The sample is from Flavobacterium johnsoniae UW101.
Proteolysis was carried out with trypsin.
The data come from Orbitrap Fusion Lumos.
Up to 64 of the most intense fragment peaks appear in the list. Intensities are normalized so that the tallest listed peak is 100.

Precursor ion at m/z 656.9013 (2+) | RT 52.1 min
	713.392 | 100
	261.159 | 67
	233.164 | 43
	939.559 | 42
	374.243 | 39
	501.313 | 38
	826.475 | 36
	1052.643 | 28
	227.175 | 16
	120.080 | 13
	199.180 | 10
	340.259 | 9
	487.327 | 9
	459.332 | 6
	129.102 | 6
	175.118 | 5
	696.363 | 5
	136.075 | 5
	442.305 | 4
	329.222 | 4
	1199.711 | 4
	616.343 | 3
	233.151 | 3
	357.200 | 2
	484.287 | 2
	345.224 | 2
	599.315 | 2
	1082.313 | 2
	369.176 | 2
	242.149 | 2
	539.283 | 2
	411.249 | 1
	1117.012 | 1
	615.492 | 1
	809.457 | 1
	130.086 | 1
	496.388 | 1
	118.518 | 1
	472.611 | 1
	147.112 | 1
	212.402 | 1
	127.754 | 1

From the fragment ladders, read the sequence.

Precursor neutral mass is 1311.788 Da (m/z 656.9013, charge state 2+).

y fragments, read from the C-terminus, starting with one water and one proton (19.018):
y1 175.118: +156.100 = R
y3 345.224: +170.106 = a gap that may be A + V, or G + L/I (this step gives no order)
y(n) 501.313: +156.089 = a gap that may be R, or G + V (this step gives no order)
y(n) 616.343: +115.030 = D
y(n) 713.392: +97.049 = P
y(n) 826.475: +113.083 = L/I
y(n) 939.559: +113.084 = L/I
y(n) 1052.643: +113.084 = L/I
y(n) 1199.711: +147.068 = F
Gap between the last y ion and the whole peptide (MH+): 113.08 = L/I

b ions read from the N-terminal end; the starting point is a proton (1.007):
b2 261.159: +260.152 = a gap that may be F + L/I (this step gives no order)
b3 374.243: +113.084 = L/I
b4 487.327: +113.084 = L/I

The steps fix LFLLLPD[156.089][170.106]R, where a mass stands for residues that they leave open. I and L are not distinguished.

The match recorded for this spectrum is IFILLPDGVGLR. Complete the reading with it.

156.089: GV, 156.090 by calculation
170.106: GL, 170.106 by calculation
Whole peptide: calculated 1311.791 Da, measured 1311.788.

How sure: secure
What each peak is:
713.392 y7
261.159 b2
233.164 a2
939.559 y9
374.243 b3
501.313 y5
826.475 y8
1052.643 y10
227.175 internal IL
120.080 Imm-F
199.180 internal IL-CO
340.259 internal ILL
487.327 b4
459.332 a4
175.118 y1
696.363 y7-NH3
1199.711 y11
616.343 y6
357.200 y7²⁺
484.287 y5-NH3
345.224 y3
599.315 y6-NH3
369.176 internal PDGV
539.283 internal PDGVGL
809.457 y8-NH3